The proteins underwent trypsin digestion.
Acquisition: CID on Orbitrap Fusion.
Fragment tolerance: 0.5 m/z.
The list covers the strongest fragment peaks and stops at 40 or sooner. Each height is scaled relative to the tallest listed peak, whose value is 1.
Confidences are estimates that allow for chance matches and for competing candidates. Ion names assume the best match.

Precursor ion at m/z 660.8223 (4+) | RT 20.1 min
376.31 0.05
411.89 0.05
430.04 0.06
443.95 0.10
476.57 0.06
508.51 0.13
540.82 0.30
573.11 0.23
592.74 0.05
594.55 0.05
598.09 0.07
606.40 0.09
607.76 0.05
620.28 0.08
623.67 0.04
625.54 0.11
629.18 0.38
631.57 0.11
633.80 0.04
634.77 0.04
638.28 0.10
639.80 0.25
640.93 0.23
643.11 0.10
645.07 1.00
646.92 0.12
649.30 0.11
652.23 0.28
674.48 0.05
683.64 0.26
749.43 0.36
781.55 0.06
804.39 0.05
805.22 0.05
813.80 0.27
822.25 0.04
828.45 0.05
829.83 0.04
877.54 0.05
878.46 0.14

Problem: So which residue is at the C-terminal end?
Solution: Lysine, written K.

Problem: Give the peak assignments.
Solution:
  376.31 y1
  540.82 y5(2+)
  683.64 y8(2+)
  813.80 y10(2+)
  631.57 y12(3+)
  620.28 b3
  443.95 b5(2+)
  508.51 b6(2+)
  573.11 b7(2+)
  638.28 b8(2+)
  781.55 b11(2+)
  629.18 b8-18(2+)

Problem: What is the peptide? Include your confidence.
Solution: [+229.1629]-NM[+15.9949]EEHEEMGNDC[+57.0215]VSK[+229.1629]K[+229.1629]
Confidence in the match: 0.99

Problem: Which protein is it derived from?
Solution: Centromere protein C (CENPC, Q03188), residues 461 to 476.

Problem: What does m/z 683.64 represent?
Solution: The ion y8(2+) gives the peak at m/z 683.64; it corresponds to the last 8 residues (GNDCVSKK), charge 2+.